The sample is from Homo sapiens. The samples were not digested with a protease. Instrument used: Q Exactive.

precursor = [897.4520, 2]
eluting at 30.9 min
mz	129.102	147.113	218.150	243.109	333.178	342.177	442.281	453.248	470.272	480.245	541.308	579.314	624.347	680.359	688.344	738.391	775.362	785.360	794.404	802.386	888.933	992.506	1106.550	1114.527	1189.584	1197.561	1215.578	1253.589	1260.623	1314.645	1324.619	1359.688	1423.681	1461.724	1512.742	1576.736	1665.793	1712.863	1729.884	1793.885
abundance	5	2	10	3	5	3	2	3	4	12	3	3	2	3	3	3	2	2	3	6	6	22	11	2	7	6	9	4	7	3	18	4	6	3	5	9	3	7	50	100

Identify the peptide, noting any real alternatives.
KNQVAM[Oxidation]NPTNTVFDAK (0.99)

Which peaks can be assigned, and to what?
prec (1793.885), y9 (992.506), y12 (1324.619), y4 (480.245), y10 (1106.550), y2 (218.150), b14 (1576.736), b11 (1215.578), y11-64 (1189.584), y12-64 (1260.623), b11-18 (1197.561), y13 (1423.681), b7 (802.386), prec-17^2 (888.933), y3 (333.178), b14-64 (1512.742), y1-18 (129.102), b4 (470.272), y11 (1253.589), y13-64 (1359.688), internal NQ (243.109), y5 (579.314), b13 (1461.724), y6 (680.359), b5 (541.308), b12 (1314.645), b6 (688.344), y7 (794.404), internal NQV (342.177), b4-17 (453.248), b7-64 (738.391), y15 (1665.793), b7-17 (785.360), b10 (1114.527), b6-64 (624.347), y1 (147.113)

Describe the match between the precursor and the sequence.
That is an error of +6.5 ppm, since the calculated m/z is 897.4462.